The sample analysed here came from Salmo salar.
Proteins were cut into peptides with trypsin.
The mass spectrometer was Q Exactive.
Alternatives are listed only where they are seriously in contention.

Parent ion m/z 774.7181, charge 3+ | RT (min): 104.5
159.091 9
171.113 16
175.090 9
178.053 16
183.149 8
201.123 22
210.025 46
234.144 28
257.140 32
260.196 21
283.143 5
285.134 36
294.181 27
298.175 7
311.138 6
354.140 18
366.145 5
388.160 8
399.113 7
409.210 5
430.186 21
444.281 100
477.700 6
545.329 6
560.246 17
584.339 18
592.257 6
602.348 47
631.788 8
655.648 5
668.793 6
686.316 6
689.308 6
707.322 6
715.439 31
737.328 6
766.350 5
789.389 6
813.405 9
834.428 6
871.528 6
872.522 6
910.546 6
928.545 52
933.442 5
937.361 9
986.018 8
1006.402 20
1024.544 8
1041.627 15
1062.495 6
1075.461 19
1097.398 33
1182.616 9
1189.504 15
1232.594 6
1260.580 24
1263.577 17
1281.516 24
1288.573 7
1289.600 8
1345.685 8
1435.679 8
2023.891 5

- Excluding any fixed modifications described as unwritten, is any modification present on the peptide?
  Yes, as follows: carbamidomethylation on C9.

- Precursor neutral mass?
  The neutral mass is 2321.132 Da, from (m/z − 1.00728) × 3.

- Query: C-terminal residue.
  Lysine, K.

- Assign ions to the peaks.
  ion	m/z
y(2) +SK	234.14
y(4) +PL	444.28
y(5) +T	545.33
y(6) +G	602.35
y(7) +L	715.44
y(9) +GV	871.53
y(10) +G	928.55
y(11) +L	1041.63
b(3) +SYH	388.16
b(5) +TA	560.25
b(6) +F	707.32
b(8) +DD	937.36
b(9) +C[Carbamidomethyl]	1097.40
b(11) +IA	1281.52
y(6)-H2O	584.34
y(10)-H2O	910.55
b(6)-H2O	689.31
LG internal	171.11
LS internal	201.12
PLS internal	298.18

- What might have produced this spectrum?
  SYHTAFDDC[Carbamidomethyl]IALGGVLGTPLSK 99%